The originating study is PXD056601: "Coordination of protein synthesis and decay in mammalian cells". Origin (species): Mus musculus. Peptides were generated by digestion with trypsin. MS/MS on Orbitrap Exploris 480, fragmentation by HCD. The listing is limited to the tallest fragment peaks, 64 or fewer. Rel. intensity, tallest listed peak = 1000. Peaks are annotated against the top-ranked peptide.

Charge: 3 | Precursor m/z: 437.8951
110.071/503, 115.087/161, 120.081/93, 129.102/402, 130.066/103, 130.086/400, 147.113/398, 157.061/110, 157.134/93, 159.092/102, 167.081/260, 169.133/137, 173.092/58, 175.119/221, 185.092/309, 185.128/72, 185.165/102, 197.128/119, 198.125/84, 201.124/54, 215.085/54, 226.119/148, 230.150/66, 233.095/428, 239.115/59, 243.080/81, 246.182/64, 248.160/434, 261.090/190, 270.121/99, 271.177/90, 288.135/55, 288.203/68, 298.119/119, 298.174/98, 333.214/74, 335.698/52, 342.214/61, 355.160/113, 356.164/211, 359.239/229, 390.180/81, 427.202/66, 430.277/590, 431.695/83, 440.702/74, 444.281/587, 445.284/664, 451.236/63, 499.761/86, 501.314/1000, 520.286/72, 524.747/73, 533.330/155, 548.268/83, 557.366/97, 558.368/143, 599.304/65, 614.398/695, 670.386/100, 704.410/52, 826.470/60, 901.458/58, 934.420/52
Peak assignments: 110.071 immonium H, 129.102 y1-18, 130.086 y1-17, 147.113 y1, 198.125 a2, 226.119 b2, 246.182 y2, 333.214 y3, 335.698 y6(2+), 355.160 b3, 390.180 b7(2+), 431.695 b8-18(2+), 440.702 b8(2+), 524.747 b10-18(2+), 533.330 y5, 599.304 y11-17(2+), 670.386 y6
Ranked matches:
1) PQEMGVHTVSVK, very strong
Modified residues: none | Elemental formula: C56H94N16O18S | Monoisotopic mass: 1310.6653 Da | Precursor error: -1.4 ppm | Share of listed intensity explained: 25% | Protein match: Filamin-B (Flnb, Q80X90) | Position in protein: 2159-2170 | Protein's organism: Mus musculus | Precursor neutral mass: 1310.663 Da | Peptide ends: one end was not made by the enzyme | Residues whose order the peaks leave open: P1-Q2, M4-V6